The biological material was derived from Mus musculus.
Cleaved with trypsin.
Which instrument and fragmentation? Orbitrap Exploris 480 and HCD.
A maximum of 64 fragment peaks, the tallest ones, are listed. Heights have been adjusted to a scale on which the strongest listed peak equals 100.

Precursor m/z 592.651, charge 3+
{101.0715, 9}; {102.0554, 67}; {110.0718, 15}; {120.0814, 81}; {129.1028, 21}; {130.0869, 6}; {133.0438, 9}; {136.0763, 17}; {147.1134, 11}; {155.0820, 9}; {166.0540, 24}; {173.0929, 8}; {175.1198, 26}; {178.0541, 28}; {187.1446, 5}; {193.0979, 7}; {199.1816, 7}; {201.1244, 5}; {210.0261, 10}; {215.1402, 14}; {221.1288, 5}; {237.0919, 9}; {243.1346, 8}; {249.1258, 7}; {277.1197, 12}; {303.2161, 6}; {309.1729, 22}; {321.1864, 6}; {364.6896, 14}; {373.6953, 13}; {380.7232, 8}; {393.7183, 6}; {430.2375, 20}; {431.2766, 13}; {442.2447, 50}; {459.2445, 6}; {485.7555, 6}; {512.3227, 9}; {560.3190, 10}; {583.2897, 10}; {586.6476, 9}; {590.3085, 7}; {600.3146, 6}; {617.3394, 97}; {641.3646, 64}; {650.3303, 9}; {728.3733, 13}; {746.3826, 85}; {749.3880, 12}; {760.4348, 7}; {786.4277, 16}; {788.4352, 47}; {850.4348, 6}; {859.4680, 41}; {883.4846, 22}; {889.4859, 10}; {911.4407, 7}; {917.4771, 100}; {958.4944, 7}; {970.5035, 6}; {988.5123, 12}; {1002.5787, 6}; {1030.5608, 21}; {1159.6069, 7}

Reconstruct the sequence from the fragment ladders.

Precursor neutral mass is 1774.931 Da (m/z 592.651, charge state 3+).

y ions: C-terminus first, starting mass water plus a proton (19.018):
y1 175.1198: +156.1020 = R
y2 303.2161: +128.0963 = K
y3 431.2766: +128.0605 = Q
y4 560.3190: +129.0424 = E
y5 617.3394: +57.0204 = G
y6 746.3826: +129.0432 = E
y7 859.4680: +113.0854 = L/I
y8 988.5123: +129.0443 = E
From the last y ion to the intact peptide (MH+): 787.43 = an unassigned stretch

b ions, from the N-terminus, starting at a proton (1.007):
b ion 512.3227: +511.3154 = an unassigned stretch
b ion 641.3646: +129.0419 = E
b ion 788.4352: +147.0706 = F
b ion 917.4771: +129.0419 = E
b ion 1030.5608: +113.0837 = L/I
b ion 1159.6069: +129.0461 = E

These steps get as far as (511.3154 Da)EFELEGEQKR, leaving the gaps open. L = Leu or Ile.

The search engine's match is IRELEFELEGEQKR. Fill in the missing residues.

Gap 511.3154 -> IREL (511.312)
Whole peptide: calculated 1774.921 Da, measured 1774.931.

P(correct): 99%
Peak annotations:
immonium Q 101.0715
immonium E 102.0554
immonium F 120.0814
y(1) 175.1198
internal EL-CO 215.1402
internal EL 243.1346
internal EF-CO 249.1258
internal EF 277.1197
y(2) 303.2161
y(5)++ 309.1729
b(5)++ 321.1864
y(6)-H2O++ 364.6896
y(6)++ 373.6953
y(7)++ 430.2375
y(3) 431.2766
b(7)++ 459.2445
y(8)-H2O++ 485.7555
b(4) 512.3227
y(4) 560.3190
precursor-H2O+++ 586.6476
y(5)-NH3 600.3146
y(5) 617.3394
b(5) 641.3646
y(6)-H2O 728.3733
y(6) 746.3826
a(6) 760.4348
b(6) 788.4352
y(7) 859.4680
a(7) 889.4859
b(7) 917.4771
y(8)-H2O 970.5035
y(8) 988.5123
b(8) 1030.5608
b(9) 1159.6069